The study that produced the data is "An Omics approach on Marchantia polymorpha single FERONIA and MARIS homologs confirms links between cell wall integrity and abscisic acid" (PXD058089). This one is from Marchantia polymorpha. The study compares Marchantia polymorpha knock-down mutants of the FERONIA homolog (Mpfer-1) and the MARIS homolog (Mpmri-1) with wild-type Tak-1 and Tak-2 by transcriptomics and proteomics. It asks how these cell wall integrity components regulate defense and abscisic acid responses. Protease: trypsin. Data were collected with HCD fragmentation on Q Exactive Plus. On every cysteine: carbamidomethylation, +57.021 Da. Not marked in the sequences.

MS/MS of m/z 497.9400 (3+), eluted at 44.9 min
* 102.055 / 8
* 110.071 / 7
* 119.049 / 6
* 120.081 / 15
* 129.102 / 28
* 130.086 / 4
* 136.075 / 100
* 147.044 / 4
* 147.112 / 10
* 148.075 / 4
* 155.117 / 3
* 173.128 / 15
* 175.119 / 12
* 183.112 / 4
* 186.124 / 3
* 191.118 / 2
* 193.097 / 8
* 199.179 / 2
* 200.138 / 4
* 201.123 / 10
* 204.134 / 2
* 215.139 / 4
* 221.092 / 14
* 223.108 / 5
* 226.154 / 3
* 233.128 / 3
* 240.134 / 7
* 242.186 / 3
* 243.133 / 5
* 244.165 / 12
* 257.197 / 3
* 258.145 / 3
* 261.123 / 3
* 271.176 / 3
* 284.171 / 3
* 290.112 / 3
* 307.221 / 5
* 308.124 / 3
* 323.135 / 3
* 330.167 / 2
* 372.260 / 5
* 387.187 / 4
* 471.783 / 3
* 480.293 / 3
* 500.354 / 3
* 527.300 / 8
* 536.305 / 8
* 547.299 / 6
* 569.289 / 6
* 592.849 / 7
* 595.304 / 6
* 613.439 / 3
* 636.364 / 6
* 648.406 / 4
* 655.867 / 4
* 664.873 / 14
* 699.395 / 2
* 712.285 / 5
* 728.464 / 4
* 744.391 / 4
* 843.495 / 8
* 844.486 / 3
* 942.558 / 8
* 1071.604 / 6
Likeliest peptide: YGSIEVDDLKKPK
P(correct): 0.99
Also possible: -
Modifications: none
Fragment ions:
| m/z | ion |
|---|---|
| 136.08 | imm Y |
| 129.10 | y1-H2O |
| 173.13 | int SI-CO |
| 664.87 | y12++ |
| 221.09 | b2 |
| 244.17 | y2 |
| 147.11 | y1 |
| 201.12 | int SI |
| 536.31 | y9++ |
| 843.50 | y7 |
| 193.10 | a2 |
| 942.56 | y8 |
| 102.06 | imm E |
| 527.30 | y9-H2O++ |
| 240.13 | int GSI-H2O |
| 592.85 | y10++ |
| 636.36 | y11++ |
| 1071.60 | y9 |
| 243.13 | int IE |
| 372.26 | y3 |
| 307.22 | y5++ |
| 183.11 | int SI-H2O |
| 655.87 | y12-H2O++ |
| 130.09 | y1-NH3 |
| 387.19 | int GSIE |
| 728.46 | y6 |
| 215.14 | int IE-CO |
| 500.35 | y4 |
| 471.78 | y8++ |
| 226.15 | y2-H2O |
| 258.15 | int GSI |
| 308.12 | b3 |
| 290.11 | b3-H2O |
| 613.44 | y5 |
| 257.20 | int KK |
| 242.19 | int LK |
| 330.17 | int SIE |